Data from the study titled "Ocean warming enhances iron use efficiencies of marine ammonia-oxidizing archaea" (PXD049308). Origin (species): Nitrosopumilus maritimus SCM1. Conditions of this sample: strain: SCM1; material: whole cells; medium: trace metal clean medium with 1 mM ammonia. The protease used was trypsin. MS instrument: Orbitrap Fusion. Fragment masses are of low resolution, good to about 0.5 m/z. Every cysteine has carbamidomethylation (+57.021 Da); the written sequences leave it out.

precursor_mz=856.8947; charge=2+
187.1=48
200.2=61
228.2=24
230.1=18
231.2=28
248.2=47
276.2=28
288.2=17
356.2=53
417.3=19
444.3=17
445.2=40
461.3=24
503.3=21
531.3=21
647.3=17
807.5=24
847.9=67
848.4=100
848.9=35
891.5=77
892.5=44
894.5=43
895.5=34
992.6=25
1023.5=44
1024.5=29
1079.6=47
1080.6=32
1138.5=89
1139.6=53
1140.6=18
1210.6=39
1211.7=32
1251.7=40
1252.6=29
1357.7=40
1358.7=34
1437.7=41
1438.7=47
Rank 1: QFGELDESFENELR [almost certain, 99%]
Elemental formula: C74H109N19O28
Error: +3.4 ppm
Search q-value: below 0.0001
Taxon: Nitrosopumilus maritimus
Ion assignments: 248.2 = a2, 276.2 = b2, 288.2 = y2, 417.3 = y3, 444.3 = b4-H2O, 445.2 = b4-NH3, 503.3 = y8-H2O^2, 531.3 = y4, 807.5 = y6, 847.9 = parent-H2O^2, 894.5 = y7, 1023.5 = y8, 1024.5 = y8 isotope, 1138.5 = y9, 1139.6 = y9 isotope, 1251.7 = y10, 1252.6 = y10 isotope, 1437.7 = y12